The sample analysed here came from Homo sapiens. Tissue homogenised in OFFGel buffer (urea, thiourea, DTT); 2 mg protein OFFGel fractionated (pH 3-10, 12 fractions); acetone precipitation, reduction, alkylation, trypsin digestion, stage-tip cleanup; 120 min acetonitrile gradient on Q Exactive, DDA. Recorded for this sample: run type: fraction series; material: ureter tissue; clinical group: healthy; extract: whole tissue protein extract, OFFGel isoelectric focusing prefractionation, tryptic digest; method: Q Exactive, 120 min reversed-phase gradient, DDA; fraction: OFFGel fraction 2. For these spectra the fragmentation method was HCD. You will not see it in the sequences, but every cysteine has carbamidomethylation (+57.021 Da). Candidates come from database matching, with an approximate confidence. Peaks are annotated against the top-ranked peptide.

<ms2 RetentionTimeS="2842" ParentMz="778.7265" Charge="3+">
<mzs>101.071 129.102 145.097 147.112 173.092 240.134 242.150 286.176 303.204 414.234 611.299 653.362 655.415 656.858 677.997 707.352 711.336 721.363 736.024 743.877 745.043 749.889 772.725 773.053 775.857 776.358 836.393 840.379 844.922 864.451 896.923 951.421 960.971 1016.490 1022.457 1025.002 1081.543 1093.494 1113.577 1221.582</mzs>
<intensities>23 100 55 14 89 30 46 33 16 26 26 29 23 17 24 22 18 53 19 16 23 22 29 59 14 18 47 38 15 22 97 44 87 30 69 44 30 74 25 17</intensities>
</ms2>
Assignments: Imm-Q 101.071; y1-H2O 129.102; a2 145.097; y1 147.112; b2 173.092; int(LQ) 242.150; b3 286.176; b4 414.234; y11^2 611.299; b6 655.415; b12^2 656.858; y6 707.352; y13^2 711.336; y19^3 721.363; y20^3 745.043; b14^2 749.889; precursor-H2O^3 772.725; precursor-NH3^3 773.053; y14^2 775.857; y14^2 M+1 776.358; y7 836.393; y15^2 840.379; y16^2 896.923; y8 951.421; y17^2 960.971; y18-NH3^2 1016.490; y9 1022.457; y18^2 1025.002; y19^2 1081.543; y10 1093.494; b10 1113.577; y11 1221.582
Peptide: TALQKLEEAEKAADESERGMK (confidence 99%)
Formula: C96H164N28O37S | Mass error: +1.9 ppm | Matched intensity: 88% | Bonds covered: 15 of 20 | Residues whose order the peaks leave open: A9-E10, S16-M20